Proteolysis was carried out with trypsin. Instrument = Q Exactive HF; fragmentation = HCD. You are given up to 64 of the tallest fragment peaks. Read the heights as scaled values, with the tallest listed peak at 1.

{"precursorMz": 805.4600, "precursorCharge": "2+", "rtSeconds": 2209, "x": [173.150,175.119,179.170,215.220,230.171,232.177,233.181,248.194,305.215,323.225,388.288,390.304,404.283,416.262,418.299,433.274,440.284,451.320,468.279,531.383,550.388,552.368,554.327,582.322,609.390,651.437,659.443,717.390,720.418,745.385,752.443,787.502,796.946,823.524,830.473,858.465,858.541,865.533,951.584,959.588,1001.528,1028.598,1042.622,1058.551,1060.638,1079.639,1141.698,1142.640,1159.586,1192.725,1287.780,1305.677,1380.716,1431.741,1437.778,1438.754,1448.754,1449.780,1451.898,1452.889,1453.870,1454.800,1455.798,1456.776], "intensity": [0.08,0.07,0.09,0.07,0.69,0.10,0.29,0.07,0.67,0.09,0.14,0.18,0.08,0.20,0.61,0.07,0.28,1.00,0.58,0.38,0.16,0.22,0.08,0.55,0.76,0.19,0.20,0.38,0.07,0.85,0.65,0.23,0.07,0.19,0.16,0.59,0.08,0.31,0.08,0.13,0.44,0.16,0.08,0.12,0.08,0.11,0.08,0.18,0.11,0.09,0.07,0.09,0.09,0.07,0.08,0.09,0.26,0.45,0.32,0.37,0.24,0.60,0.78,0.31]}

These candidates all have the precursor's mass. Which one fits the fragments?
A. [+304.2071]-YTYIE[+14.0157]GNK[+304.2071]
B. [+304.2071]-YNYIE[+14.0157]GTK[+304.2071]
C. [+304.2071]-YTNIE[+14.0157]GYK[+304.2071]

B ([+304.2071]-YNYIE[+14.0157]GTK[+304.2071]). How many b and y ions does each candidate match? 4 for A, 14 for B and 4 for C.

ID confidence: probable, 90%
Explained peaks: {"451.320": "y1", "745.385": "b3", "609.390": "y3", "305.215": "cleaved tag", "752.443": "y4", "858.465": "b4", "468.279": "b1", "582.322": "b2", "1001.528": "b5", "717.390": "a3", "865.533": "y5", "440.284": "a1", "552.368": "y2", "1142.640": "y7", "830.473": "a4", "1028.598": "y6", "1058.551": "b6", "554.327": "a2", "433.274": "y5++", "796.946": "p-NH3++"}